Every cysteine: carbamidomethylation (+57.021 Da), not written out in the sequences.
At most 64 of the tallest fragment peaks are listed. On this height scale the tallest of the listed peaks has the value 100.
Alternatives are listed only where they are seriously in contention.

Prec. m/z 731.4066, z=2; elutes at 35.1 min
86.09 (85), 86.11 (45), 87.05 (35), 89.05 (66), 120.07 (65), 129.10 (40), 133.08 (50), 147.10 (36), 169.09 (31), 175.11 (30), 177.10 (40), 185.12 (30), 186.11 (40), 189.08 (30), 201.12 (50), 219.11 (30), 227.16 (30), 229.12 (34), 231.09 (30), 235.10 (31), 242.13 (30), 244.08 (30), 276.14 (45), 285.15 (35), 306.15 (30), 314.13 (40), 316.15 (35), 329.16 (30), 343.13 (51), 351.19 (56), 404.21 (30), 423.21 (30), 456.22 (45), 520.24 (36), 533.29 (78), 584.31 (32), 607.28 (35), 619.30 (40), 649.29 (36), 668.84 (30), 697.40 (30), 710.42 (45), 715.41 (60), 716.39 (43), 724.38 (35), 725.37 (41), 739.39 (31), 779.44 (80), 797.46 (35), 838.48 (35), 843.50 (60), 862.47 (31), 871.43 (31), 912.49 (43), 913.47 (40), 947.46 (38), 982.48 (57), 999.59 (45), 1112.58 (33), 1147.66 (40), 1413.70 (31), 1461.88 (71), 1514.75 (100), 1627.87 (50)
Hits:
1) PAFFGVKPNMIIK	very high, 99%
PTMs: none
Monoisotopic mass: 1460.8214 Da
Mass error: -15.5 ppm
Share of listed intensity explained: 21%
Source protein: Urease subunit beta (ureB, P69996)
Taxon: Helicobacter pylori
Cleavage: one end was not made by the enzyme
Fragment matches: {"imm(L/I)": 86.09, "imm(F)": 120.07, "y1-H2O": 129.10, "y1": 147.10, "b2": 169.09, "y2-H2O": 242.13, "b3": 316.15, "b5": 520.24, "b6": 619.30, "y6": 715.41, "y7": 843.50, "y9": 999.59}

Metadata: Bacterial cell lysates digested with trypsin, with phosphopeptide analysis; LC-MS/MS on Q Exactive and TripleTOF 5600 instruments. Sample details: organism: Helicobacter pylori. Peptides were produced with trypsin as the protease. Fragment masses are of low resolution, good to about 0.5 m/z.